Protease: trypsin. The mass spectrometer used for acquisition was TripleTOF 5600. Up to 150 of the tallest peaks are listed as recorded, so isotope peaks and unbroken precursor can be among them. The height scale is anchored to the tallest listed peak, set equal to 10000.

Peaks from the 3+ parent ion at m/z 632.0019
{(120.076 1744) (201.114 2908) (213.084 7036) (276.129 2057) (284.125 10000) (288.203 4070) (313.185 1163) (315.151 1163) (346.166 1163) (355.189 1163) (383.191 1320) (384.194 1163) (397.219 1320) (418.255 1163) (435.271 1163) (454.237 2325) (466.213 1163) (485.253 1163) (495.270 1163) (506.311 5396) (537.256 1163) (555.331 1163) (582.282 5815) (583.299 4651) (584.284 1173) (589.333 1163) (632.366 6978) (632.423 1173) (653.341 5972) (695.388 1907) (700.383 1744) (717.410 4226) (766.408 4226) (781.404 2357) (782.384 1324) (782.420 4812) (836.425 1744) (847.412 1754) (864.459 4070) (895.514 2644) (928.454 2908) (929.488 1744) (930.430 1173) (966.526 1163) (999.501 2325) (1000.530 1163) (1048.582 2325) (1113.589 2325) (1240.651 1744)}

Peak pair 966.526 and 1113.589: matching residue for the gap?
Gap 147.063: phenylalanine (F), residue mass 147.068.

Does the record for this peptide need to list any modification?
Yep: oxidation on M13.

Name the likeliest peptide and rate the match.
LSPDAVAQLAFQM(ox)AFLR
Assignment confidence: 0.99

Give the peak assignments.
284.13 is int PDA | 288.20 is y2 | 313.19 is int AQL | 383.19 is int PDAV | 435.27 is y3 | 506.31 is y4 | 583.30 is b6 | 653.34 is y5 | 781.40 is y6 | 928.45 is y7 | 966.53 is b10 | 999.50 is y8 | 1113.59 is b11 | 1240.65 is y10

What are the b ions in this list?
b6, b10 and b11.

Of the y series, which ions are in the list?
y2, y3, y4, y5, y6, y7, y8 and y10.